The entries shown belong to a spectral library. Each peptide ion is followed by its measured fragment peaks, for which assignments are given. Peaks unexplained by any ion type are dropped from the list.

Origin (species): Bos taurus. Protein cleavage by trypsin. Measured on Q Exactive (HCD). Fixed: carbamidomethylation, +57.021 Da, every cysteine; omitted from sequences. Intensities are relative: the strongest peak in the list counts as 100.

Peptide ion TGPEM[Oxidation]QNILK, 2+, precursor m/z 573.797
147.1131	69	y1
159.0778	18	b2
260.1961	22	y2
284.1247	8	int GPE
373.2866	7	y3
462.7636	25	y8-CH4SO^2
491.2771	7	y9-CH4SO^2
494.7604	100	y8^2
523.2701	31	y9^2
564.7850	16	p-H2O^2
565.2747	16	p-NH3^2
615.3859	7	y5
698.4269	12	y6-CH4SO
762.4212	18	y6
774.3101	6	b7
891.4681	17	y7
988.5239	7	y8
1045.5421	7	y9
Match confidence: 99%

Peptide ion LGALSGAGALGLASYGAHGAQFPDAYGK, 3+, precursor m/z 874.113
143.1185	5	a2
147.1129	7	y1
171.1127	36	b2
185.1279	5	int AL
201.1231	8	int LS
204.1342	12	y2
242.1500	100	b3
327.2396	33	a4
329.1811	20	int GALS
355.2343	7	b4
367.1995	19	y3
414.2688	10	a5
424.2538	7	b5-H2O
438.2294	22	y4
442.2654	10	b5
471.2910	6	a6
499.2863	5	b6
542.3332	9	a7
552.3137	11	b7-H2O
570.3249	11	b7
595.7813	9	y11^2
609.3329	8	b8-H2O
650.3159	37	y6
680.3701	11	b9-H2O
698.3795	9	b9
784.8640	7	y15^2
797.3804	18	y7
820.3856	14	y16^2
868.0987	7	p-H2O^3
868.4465	11	p-NH3^3
876.9183	9	y17^2
905.4322	43	y18^2
925.4410	7	y8
961.9775	31	y19^2
996.4835	7	y9
997.4894	14	y20^2
1026.0006	48	y21^2
1053.4988	24	y10
1061.5341	23	y22^2
1081.5239	6	y23-NH3^2
1090.0355	42	y23^2
1124.5242	7	y24-H2O^2
1125.0461	12	y24-NH3^2
1133.5537	64	y24^2
1190.1041	6	y25^2
1190.5719	28	y11
1318.6091	16	y13
1568.7072	13	y15
1639.7421	13	y16
Match confidence: 99%

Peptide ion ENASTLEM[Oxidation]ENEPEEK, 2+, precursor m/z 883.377
147.1129	7	y1
216.0995	3	a2
226.0821	21	b2-H2O
244.0928	20	b2
258.1452	7	y2-H2O
276.1565	13	y2
297.1198	29	b3-H2O
315.1305	16	b3
384.1519	7	b4-H2O
387.1889	3	y3-H2O
402.1638	4	b4
405.1988	4	y3
484.2376	4	y4-H2O
485.1984	9	b5-H2O
502.2510	100	y4
520.1700	6	int EM[Oxidation]EN
598.2848	4	b6-H2O
613.2858	5	y5-H2O
616.2917	4	b6
631.2919	9	y5
727.3240	5	b7-H2O
745.3373	16	b7
857.3467	4	y7-NH3
874.3809	19	y7
957.4178	8	y8-CH4SO
1021.4153	31	b9
1086.4613	10	y9-CH4SO
1132.4464	7	y9-H2O
1150.4603	44	y9
1246.4983	8	b11-H2O
1247.4843	7	b11-NH3
1263.5415	25	y10
1347.5533	3	y11-NH3
1364.6002	21	y11
1387.6237	4	y12-CH4SO
1451.6233	17	y12
1522.6537	6	y13
Match confidence: 99%

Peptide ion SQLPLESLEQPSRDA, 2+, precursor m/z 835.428
216.0980	100	b2
329.1841	21	b3
545.2678	41	y5
671.3354	32	y12^2
673.3269	19	y6
727.8777	15	y13^2
802.3664	15	y7
915.4545	8	y8
1002.4795	26	y9
1131.5245	19	y10
1341.6635	86	y12
Match confidence: 99%